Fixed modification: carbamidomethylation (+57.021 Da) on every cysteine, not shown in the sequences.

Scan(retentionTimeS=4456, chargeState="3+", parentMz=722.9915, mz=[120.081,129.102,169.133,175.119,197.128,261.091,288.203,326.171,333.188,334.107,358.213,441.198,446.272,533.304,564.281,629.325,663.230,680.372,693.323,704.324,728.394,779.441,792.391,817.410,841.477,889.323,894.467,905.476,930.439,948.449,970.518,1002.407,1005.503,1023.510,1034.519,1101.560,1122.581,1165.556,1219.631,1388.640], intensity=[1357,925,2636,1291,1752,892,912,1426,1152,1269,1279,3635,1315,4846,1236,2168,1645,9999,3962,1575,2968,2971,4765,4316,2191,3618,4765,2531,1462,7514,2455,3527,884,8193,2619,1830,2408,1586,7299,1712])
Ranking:
1. ADM(ox)VDDPELMELVEM(ox)EIR (very strong)
Formula: C89H147N21O35S3 | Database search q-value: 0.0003 | Neutral mass: 2165.953 Da | Residues the ladder does not order: A1-M3, V4-D6, P7-E8, M15-E16
Explained peaks: y1 (175.119); y2 (288.203); y4 (564.281); y5 (693.323); y6 (792.391); y7 (905.476); y8 (1034.519); y9 (1165.556); b3 (334.107); b6 (663.230); b8 (889.323); b9 (1002.407); y5-CH4SO (629.325); y6-CH4SO (728.394); y7-CH4SO (841.477); y8-CH4SO (970.518); y9-CH4SO (1101.560)

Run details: The digestion used trypsin. The experiment used Orbitrap Exploris 480 as its mass spectrometer.